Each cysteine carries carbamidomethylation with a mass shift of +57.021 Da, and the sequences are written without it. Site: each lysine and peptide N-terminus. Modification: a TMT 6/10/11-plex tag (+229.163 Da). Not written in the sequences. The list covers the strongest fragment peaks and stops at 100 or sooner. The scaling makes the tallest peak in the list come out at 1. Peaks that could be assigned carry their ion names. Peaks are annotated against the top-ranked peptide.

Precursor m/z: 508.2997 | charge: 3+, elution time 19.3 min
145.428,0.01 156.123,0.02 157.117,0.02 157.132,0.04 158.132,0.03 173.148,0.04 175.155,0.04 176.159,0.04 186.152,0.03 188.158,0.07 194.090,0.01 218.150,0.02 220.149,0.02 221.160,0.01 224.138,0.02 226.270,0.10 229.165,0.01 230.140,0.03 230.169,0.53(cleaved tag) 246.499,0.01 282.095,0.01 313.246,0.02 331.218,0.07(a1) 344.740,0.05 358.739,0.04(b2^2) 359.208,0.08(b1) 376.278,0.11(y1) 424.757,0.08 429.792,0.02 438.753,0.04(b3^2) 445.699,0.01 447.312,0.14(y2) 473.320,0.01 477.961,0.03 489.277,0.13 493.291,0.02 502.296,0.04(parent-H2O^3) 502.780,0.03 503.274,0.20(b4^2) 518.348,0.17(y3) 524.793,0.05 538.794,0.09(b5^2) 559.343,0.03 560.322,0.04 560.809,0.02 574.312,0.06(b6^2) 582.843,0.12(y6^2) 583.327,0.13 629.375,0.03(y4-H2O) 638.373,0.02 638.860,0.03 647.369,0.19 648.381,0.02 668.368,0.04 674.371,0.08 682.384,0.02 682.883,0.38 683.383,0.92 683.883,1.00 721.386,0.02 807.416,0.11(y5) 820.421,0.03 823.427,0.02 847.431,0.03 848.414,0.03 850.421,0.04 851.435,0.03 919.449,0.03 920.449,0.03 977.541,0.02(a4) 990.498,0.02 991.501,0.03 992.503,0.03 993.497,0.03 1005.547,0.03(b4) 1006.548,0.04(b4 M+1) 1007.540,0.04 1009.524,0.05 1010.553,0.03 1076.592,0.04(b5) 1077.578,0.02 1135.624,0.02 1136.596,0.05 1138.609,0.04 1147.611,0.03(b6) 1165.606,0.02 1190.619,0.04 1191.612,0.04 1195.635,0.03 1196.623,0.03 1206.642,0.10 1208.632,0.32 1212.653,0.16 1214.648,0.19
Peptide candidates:
1. EKCEAAK (0.99)
Mods: only the fixed ones
Chemical formula: C57[13C]12H118N13[15N]3O19S
Share of listed intensity explained: 26%
Cleavages seen: 6 of 6
Protein: Vigilin (HDLBP, Q00341)
Species: Homo sapiens
Observed mass: 1521.877 Da
Order not shown by the fragments: none

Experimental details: This sample is of Homo sapiens origin. Sample details: strain: SaOS-2; material: osteosarcoma cells; tmt mix: MST4 overexpression and empty vector control, three replicates each. Protein cleavage by trypsin. Acquisition details: instrument Orbitrap Fusion, fragmentation HCD.